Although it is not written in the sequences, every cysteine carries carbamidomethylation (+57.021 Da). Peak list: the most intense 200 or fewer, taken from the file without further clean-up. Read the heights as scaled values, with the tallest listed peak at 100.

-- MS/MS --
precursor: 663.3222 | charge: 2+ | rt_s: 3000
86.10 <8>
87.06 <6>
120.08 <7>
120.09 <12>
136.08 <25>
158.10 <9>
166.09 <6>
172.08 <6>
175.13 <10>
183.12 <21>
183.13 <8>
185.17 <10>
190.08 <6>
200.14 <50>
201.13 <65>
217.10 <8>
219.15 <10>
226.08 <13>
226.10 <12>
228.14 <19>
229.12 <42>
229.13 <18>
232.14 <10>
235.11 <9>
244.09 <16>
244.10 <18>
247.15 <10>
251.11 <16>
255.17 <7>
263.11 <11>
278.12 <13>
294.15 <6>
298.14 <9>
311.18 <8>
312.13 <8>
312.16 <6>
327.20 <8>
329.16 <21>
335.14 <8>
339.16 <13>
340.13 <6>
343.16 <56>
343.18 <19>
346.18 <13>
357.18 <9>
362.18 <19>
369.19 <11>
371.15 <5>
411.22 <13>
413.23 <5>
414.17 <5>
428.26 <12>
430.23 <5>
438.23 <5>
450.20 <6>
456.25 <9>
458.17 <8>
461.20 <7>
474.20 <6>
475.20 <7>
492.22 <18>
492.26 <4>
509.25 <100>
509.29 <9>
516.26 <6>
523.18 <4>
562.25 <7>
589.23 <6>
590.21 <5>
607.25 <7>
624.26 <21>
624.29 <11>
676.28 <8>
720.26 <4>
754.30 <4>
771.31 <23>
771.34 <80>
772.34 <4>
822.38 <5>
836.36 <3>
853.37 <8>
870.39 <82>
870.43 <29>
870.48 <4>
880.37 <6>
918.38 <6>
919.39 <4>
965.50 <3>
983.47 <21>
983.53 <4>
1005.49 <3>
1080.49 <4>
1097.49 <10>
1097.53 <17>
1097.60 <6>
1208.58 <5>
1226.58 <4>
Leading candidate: VENIVFDYNGR (99%)
PTMs: none | Error: -8.5 ppm | Bonds covered: 9 of 10 | Precursor neutral mass: 1324.630 Da
Fragment annotation:
ion	m/z
immonium F	120.08
a2	201.13
internal EN-H2O	226.08
b2	229.12
y2	232.14
internal EN	244.09
internal VF	247.15
internal NIV	327.20
y3-NH3	329.16
internal ENI-H2O	339.16
b3	343.16
y3	346.18
internal ENI	357.18
internal VFD	362.18
a4	428.26
b4-H2O	438.23
b4	456.25
y4-NH3	492.22
y8 2+	492.26
y4	509.25
y5-NH3	607.25
y5	624.29
y6-NH3	754.30
y6	771.34
y6 isotope	772.34
y7-NH3	853.37
y7	870.39
y8-H2O	965.50
y8	983.47
y9-NH3	1080.49
y9	1097.53
y10-H2O	1208.58
y10	1226.58

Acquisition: The sample: organism: Helicobacter pylori. Digestion: trypsin.